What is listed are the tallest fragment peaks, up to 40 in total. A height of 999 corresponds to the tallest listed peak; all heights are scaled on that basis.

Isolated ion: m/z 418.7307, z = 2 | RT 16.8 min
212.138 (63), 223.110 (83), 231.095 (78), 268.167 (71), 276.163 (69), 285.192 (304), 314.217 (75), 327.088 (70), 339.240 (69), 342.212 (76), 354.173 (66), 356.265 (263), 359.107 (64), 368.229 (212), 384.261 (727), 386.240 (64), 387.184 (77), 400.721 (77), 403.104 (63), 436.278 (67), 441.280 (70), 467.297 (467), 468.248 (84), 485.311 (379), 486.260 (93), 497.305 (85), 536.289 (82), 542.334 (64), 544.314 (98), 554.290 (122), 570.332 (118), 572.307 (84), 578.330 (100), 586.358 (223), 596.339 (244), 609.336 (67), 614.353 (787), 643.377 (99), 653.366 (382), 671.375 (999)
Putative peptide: KGVVTEGF - 95%
Modified residues: none | Molecular formula: C38H61N9O12 | Cleavages seen: 5 of 7 | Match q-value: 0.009 | Species: Mus musculus | Observed mass: 835.447 Da
Matched peaks:
223.110  y2
285.192  b3
384.261  b4
485.311  b5
614.353  b6
671.375  b7
268.167  b3-NH3
467.297  b5-H2O
596.339  b6-H2O
653.366  b7-H2O
356.265  a4
586.358  a6
643.377  a7

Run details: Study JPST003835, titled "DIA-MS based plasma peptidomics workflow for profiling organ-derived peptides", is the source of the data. In terms of species, the sample is from Mus musculus. Sample conditions: material: plasma; extract: endogenous peptide extract. The spectra come from peptides that were not subjected to protease digestion. Recorded on timsTOF HT.